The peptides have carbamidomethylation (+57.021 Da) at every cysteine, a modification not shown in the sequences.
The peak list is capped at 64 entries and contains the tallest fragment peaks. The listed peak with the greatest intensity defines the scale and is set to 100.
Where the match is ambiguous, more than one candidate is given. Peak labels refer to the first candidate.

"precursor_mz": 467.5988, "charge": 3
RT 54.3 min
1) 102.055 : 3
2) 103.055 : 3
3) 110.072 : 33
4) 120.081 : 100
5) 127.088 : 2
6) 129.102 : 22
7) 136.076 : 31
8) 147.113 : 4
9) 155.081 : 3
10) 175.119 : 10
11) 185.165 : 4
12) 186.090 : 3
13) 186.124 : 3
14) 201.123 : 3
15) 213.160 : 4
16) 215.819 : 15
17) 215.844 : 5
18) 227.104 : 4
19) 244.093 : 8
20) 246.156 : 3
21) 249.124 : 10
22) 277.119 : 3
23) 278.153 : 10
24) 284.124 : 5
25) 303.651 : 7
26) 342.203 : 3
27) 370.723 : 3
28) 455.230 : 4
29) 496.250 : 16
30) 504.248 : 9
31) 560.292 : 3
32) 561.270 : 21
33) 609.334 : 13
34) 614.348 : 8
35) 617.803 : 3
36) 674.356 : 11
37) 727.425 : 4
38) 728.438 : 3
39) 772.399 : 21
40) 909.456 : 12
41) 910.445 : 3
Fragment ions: 147.11 y1+ +K, 278.15 y2+ +M, 504.25 y4+ +PE, 561.27 y5+ +G, 674.36 y6+ +L, 614.35 b6+, 129.10 y1-H2O+, 102.06 imm E
Best match: LAKVDSLLGPEMK - confident, 99%
Mods: none | Formula: C62H109N15O19S | Precursor error: +0.1 ppm | Backbone bonds with an ion: 6 of 12 | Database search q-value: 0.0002 | Source protein: Carbamoyl phosphate synthase large chain (carB, Q8DUP3) | Residues: 893-905 | Observed mass: 1399.775 Da | Residues whose order the peaks leave open: L1-S6, P10-E11

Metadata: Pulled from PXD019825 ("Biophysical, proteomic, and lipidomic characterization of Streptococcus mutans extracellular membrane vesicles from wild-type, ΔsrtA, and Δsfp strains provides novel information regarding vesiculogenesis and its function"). organism=Streptococcus mutans serotype C. Recorded for this sample: material: cytoplasmic membrane; medium: Terleckyj defined medium; genotype: srtA deletion. Proteolysis was carried out with trypsin. Data were collected on Q Exactive HF.